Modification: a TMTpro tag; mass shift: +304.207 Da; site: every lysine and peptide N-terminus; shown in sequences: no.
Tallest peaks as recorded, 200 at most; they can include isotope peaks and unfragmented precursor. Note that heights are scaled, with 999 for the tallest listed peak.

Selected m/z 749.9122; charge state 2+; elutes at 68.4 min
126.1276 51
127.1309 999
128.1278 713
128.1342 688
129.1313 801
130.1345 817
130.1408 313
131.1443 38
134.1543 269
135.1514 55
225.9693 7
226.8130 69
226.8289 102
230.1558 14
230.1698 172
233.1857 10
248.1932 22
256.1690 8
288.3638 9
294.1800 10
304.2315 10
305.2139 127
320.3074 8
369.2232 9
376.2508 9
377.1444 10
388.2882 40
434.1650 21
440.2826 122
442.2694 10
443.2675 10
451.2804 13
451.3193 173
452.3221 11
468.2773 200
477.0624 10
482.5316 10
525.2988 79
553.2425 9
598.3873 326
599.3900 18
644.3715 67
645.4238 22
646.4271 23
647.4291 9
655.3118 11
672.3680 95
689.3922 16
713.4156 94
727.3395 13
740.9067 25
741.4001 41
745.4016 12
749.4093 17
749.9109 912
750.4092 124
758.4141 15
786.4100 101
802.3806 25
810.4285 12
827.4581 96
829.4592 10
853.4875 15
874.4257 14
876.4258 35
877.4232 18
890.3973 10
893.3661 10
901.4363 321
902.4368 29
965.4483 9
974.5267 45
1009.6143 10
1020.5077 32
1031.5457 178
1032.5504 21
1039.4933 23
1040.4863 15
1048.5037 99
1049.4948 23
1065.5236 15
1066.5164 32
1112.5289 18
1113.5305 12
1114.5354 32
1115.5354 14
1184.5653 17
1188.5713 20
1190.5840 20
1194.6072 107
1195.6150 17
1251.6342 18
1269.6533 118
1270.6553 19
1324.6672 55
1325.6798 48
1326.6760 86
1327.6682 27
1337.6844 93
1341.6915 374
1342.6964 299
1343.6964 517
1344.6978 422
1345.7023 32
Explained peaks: 451.3193 (y1 +K), 598.3873 (y2 +F), 713.4156 (y3 +D), 827.4581 (y4 +N), 974.5267 (y5 +F), 1031.5457 (y6 +G), 468.2773 (b1 +Y), 525.2988 (b2 +G), 672.3680 (b3 +F), 786.4100 (b4 +N), 901.4363 (b5 +D), 1048.5037 (b6 +F), 810.4285 (y4-NH3), 440.2826 (a1), 644.3715 (a3), 758.4141 (a4), 1020.5077 (a6), 740.9067 (parent-H2O++), 741.4001 (parent-NH3++), 749.9109 (parent++), 377.1444 (internal FND), 434.1650 (internal GFND), 305.2139 (cleaved tag), 126.1276 (reporter), 127.1309 (reporter), 128.1278 (reporter), 128.1342 (reporter), 129.1313 (reporter), 130.1345 (reporter), 130.1408 (reporter), 131.1443 (reporter), 134.1543 (reporter), 135.1514 (reporter), 452.3221 (y1 isotope), 599.3900 (y2 isotope), 750.4092 (parent++ isotope), 902.4368 (b5 isotope), 1032.5504 (y6 isotope)
Best match: YGFNDFK, near certain, 99%
Modified residues: only the fixed ones | Formula: C59[13C]14H105N11[15N]4O18 | Monoisotopic mass: 1497.8113 Da | Error: -1.0 ppm | Explained intensity: 71% | Bonds covered: 6 of 6 | Neutral mass: 1497.810 Da | Residues the ladder does not order: none

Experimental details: The protease here was trypsin. Acquired on Orbitrap Fusion Lumos.